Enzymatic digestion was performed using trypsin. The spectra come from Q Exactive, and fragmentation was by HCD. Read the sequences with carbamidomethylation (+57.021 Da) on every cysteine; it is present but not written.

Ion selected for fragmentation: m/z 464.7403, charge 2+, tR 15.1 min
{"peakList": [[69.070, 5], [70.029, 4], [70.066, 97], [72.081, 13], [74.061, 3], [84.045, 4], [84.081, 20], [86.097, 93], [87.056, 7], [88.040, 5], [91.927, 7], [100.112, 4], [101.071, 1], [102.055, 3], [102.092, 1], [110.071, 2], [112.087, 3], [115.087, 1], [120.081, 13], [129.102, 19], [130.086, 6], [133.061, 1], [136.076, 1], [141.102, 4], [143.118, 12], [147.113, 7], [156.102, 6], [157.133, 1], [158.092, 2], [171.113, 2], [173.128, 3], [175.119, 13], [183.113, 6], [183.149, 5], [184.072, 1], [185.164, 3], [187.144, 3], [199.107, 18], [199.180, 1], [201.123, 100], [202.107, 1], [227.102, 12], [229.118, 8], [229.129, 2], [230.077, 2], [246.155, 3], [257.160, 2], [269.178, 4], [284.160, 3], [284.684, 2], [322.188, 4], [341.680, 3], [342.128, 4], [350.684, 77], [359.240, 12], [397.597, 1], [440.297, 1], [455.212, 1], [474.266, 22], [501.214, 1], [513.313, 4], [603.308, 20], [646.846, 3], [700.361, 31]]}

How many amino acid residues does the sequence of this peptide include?
8 residues in total.

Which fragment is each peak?
P immonium at 70.07, E-18 immonium at 84.05, L/I immonium at 86.10, a(1) at 88.04, E immonium at 102.06, R-17 immonium at 112.09, y(1)-17 at 158.09, y(1) at 175.12, PE-28 internal at 199.11, a(2) at 201.12, PE internal at 227.10, b(2) at 229.12, y(2)-17 at 229.13, y(2) at 246.16, y(6)-18^2 at 341.68, PED internal at 342.13, y(6)^2 at 350.68, y(3) at 359.24, b(4) at 455.21, y(4) at 474.27, y(5) at 603.31, y(6) at 700.36

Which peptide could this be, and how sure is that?
DIPEDIAR [0.99]